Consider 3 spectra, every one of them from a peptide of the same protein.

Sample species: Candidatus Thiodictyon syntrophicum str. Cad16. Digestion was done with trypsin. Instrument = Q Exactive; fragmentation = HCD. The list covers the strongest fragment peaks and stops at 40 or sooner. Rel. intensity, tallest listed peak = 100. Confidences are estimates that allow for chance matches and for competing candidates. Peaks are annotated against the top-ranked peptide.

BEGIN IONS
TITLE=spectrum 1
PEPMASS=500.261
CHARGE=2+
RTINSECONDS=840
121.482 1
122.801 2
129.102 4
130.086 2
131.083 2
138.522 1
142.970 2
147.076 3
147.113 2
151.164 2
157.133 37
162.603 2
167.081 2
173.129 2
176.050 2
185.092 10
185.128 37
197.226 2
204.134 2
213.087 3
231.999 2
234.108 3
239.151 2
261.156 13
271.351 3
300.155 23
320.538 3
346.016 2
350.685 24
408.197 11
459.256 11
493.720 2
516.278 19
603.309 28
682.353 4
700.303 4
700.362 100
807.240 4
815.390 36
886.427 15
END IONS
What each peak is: {"147.11": "y1 +K", "204.13": "y2 +G", "261.16": "y3 +G", "459.26": "y5 +PT", "516.28": "y6 +G", "603.31": "y7 +S", "700.36": "y8 +P", "350.69": "y8^2+", "815.39": "y9 +D", "408.20": "y9^2+", "886.43": "y10 +A", "185.13": "b2 +LA", "300.16": "b3 +D", "129.10": "y1-H2O", "130.09": "y1-NH3", "682.35": "y8-H2O", "157.13": "a2", "167.08": "internal PS-H2O", "185.09": "internal PS", "213.09": "internal DP"}
Match: LADPSGPTGGK, probability 0.99

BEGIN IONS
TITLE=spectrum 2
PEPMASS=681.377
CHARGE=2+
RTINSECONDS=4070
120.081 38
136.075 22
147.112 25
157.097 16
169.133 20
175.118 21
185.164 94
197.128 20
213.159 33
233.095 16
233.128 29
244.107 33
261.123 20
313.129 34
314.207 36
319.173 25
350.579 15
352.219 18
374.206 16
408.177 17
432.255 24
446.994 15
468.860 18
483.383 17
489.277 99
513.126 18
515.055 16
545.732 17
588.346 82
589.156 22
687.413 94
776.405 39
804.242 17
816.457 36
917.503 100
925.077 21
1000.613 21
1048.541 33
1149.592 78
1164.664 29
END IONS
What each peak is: {"175.12": "y1 +R", "319.17": "y3 +SG", "432.26": "y4 +I", "489.28": "y5 +G", "588.35": "y6 +V", "687.41": "y7 +V", "816.46": "y8 +E", "917.50": "y9 +T", "1048.54": "y10 +M", "1149.59": "y11 +T", "213.16": "b2 +VL", "314.21": "b3 +T", "185.16": "a2", "157.10": "internal VG", "233.10": "internal TM"}
Match: VLTMTEVVGISGR, probability 0.99

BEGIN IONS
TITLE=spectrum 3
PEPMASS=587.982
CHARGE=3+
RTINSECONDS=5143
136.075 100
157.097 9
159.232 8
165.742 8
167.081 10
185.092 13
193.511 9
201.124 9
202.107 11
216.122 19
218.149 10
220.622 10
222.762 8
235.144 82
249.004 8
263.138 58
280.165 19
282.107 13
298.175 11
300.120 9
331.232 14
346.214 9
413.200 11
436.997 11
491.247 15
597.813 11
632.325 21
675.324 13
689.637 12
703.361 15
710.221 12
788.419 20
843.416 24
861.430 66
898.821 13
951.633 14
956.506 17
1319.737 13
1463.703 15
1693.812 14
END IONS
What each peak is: {"218.15": "y2 +AK", "331.23": "y3 +L", "632.33": "y6 +DAD", "703.36": "y7 +A", "861.43": "y9 +GT", "263.14": "b2 +YV", "491.25": "b4 +LD", "675.32": "b6 +PS", "788.42": "b7 +I", "201.12": "y2-NH3", "843.42": "y9-H2O", "956.51": "y10-H2O", "235.14": "a2", "157.10": "internal PS-CO", "167.08": "internal PS-H2O", "185.09": "internal PS", "280.17": "internal PSI-H2O", "282.11": "internal DPS-H2O", "298.18": "internal PSI", "300.12": "internal DPS", "413.20": "internal LDPS", "136.08": "immonium Y"}
Match: YVLDPSIIGTADADLAK, probability 0.99

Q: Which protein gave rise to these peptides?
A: Heterodisulfide reductase subunit A (THSYN_16440, A0A2K8UA17).

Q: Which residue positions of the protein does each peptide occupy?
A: VLTMTEVVGISGR (79-91), YVLDPSIIGTADADLAK (150-166), LADPSGPTGGK (224-234).

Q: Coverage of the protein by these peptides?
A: 41 of 426 residues (10%).